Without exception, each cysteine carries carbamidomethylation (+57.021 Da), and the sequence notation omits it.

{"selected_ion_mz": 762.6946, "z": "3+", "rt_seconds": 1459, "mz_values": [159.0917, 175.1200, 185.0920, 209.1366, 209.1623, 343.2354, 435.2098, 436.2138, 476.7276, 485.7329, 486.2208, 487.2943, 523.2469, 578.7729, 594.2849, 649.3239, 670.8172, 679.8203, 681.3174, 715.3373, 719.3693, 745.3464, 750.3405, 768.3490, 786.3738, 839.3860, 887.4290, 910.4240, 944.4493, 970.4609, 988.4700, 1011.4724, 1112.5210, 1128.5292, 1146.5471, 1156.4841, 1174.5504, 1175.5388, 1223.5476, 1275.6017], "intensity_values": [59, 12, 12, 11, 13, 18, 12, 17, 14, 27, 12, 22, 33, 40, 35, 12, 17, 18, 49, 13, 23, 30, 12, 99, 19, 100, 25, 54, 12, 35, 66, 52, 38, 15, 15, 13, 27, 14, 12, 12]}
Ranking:
- RVEEGSQTTWTTAASSASSSSR (confidence 99%)
Modified residues: none; Monoisotopic mass: 2285.0520 Da; Mass error: +4.4 ppm; Intensity explained: 77%; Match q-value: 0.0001
Peak annotations:
| m/z | ion |
|---|---|
| 175.1200 | y1 |
| 436.2138 | y4 |
| 523.2469 | y5 |
| 594.2849 | y6 |
| 681.3174 | y7 |
| 768.3490 | y8 |
| 839.3860 | y9 |
| 910.4240 | y10 |
| 1011.4724 | y11 |
| 1112.5210 | y12 |
| 786.3738 | b7 |
| 887.4290 | b8 |
| 988.4700 | b9 |
| 1174.5504 | b10 |
| 1275.6017 | b11 |
| 750.3405 | y8-H2O |
| 435.2098 | b8-H2O++ |
| 970.4609 | b9-H2O |
| 485.7329 | b9-H2O++ |
| 486.2208 | b9-NH3++ |
| 578.7729 | b10-H2O++ |
| 679.8203 | b12-H2O++ |
| 715.3373 | b13-H2O++ |
| 159.0917 | immonium W |

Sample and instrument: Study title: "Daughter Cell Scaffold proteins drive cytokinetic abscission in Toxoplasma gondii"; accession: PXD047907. The sample was taken from Toxoplasma gondii GT1. Protein cleavage by trypsin. Measurements were performed with Q Exactive as the instrument.